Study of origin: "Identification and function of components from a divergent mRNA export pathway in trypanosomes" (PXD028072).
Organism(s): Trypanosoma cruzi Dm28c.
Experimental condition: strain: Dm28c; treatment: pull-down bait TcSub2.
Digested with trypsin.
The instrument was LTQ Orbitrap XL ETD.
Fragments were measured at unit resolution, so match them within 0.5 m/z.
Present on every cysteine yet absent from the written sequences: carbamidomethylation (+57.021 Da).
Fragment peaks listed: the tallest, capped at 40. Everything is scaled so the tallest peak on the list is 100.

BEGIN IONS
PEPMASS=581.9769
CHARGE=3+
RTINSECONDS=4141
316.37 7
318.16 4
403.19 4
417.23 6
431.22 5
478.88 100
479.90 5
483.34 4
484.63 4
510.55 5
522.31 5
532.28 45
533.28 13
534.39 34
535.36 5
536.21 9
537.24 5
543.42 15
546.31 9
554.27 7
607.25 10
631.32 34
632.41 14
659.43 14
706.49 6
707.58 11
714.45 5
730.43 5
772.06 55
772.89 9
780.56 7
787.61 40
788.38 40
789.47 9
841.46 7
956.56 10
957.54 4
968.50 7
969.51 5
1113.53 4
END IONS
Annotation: [(417.23, "y3"), (532.28, "y4"), (631.32, "y5"), (316.37, "y5^2+"), (730.43, "y6"), (956.56, "y8"), (478.88, "y8^2+"), (543.42, "y9^2+"), (787.61, "y13^2+"), (318.16, "b3"), (431.22, "b4"), (546.31, "b5"), (659.43, "b6"), (788.38, "b7"), (1113.53, "b10"), (607.25, "b11^2+"), (841.46, "y7-18"), (534.39, "y9-18^2+"), (533.28, "y4 M+1"), (632.41, "y5 M+1"), (789.47, "b7 M+1"), (957.54, "y8 M+1")]
Candidates:
1) AVFLDLEPT[Formyl]VVDEIR, probability 85%
2) something else, probability 15%
Modifications: formylation on T9 | Chemical formula: C79H126N18O26 | Bonds covered: 10 of 14 | Neutral mass: 1742.909 Da | Residues whose order the peaks leave open: A1-V2, P8-T9, E13-R15